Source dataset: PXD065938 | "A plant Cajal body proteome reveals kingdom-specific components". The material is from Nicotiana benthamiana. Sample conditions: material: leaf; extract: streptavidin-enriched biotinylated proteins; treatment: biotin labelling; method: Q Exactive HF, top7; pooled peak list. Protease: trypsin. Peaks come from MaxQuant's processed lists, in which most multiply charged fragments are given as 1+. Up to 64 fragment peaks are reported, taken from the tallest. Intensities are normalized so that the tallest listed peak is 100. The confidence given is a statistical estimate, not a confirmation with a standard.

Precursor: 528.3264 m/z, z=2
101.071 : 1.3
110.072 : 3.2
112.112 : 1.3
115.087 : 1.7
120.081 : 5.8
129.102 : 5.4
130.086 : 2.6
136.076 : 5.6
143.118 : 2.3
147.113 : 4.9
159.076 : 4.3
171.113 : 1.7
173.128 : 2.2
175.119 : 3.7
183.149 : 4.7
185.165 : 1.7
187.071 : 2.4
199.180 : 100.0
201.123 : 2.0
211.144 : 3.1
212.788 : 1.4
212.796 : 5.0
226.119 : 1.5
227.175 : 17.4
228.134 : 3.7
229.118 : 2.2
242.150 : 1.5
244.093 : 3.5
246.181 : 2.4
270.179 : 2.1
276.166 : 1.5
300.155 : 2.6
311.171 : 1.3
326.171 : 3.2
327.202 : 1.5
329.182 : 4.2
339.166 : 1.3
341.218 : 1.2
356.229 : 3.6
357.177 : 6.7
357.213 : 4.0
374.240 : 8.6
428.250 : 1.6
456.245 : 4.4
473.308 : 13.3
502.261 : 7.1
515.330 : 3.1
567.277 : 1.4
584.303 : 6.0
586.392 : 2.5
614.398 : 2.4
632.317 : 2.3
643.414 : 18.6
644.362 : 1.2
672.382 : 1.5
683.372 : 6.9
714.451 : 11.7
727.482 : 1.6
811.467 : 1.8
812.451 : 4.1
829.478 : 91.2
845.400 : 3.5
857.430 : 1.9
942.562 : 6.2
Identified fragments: Imm-Q = 101.071 | y1-H2O = 129.102 | y1-NH3 = 130.086 | GI-CO internal = 143.118 | y1 = 147.113 | N(+0.98)A-CO internal = 159.076 | GI internal = 171.113 | N(+0.98)A internal = 187.071 | a2 = 199.180 | IN(+0.98)-CO internal = 201.123 | b2 = 227.175 | VQ internal = 228.134 | IN(+0.98) internal = 229.118 | AGI internal = 242.150 | N(+0.98)AG internal = 244.093 | y2 = 246.181 | GIV internal = 270.179 | IN(+0.98)A internal = 300.155 | VQV internal = 327.202 | IVQ internal = 341.218 | y3-H2O = 356.229 | IN(+0.98)AG internal = 357.177 | y3-NH3 = 357.213 | y3 = 374.240 | y4 = 473.308 | y5 = 586.392 | y6 = 643.414 | y7 = 714.451 | y8-NH3 = 812.451 | y8 = 829.478 | y9 = 942.562
Top candidate: LIN(+0.98)AGIVQVK, 0.99
Modified residues: deamidation on N3 | Precursor mass error: -0.4 ppm | Bond coverage: 9 of 9 | Order not shown by the fragments: none